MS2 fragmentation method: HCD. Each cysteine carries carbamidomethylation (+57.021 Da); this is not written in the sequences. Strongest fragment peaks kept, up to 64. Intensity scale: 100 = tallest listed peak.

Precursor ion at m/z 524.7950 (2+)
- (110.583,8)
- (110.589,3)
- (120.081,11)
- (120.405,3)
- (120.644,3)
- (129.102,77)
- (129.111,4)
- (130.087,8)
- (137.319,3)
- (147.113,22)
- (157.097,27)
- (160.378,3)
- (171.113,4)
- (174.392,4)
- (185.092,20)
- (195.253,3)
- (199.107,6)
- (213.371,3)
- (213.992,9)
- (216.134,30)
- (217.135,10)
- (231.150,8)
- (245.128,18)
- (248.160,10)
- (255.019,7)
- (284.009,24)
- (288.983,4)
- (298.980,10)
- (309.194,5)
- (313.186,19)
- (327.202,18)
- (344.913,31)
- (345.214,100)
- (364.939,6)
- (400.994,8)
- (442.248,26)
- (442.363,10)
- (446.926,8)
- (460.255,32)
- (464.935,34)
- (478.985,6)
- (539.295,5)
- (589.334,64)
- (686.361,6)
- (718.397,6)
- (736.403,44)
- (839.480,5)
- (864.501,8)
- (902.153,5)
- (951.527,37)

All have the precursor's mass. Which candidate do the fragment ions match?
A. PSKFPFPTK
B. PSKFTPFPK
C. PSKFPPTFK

A fits best. Ion matches (b and y): 10 for A, 8 for B and 8 for C.

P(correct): 99%
Annotation: 120.081 imm F, 129.102 y1-H2O, 130.087 y1-NH3, 147.113 y1, 157.097 a2, 171.113 int PT-CO, 185.092 b2, 199.107 int PT, 216.134 int SK, 217.135 int FP-CO, 245.128 int FP, 248.160 y2, 313.186 b3, 327.202 y3-H2O, 345.214 y3, 442.248 b4-H2O, 460.255 b4, 539.295 b5-H2O, 589.334 y5, 686.361 b6-H2O, 718.397 y6-H2O, 736.403 y6, 864.501 y7, 951.527 y8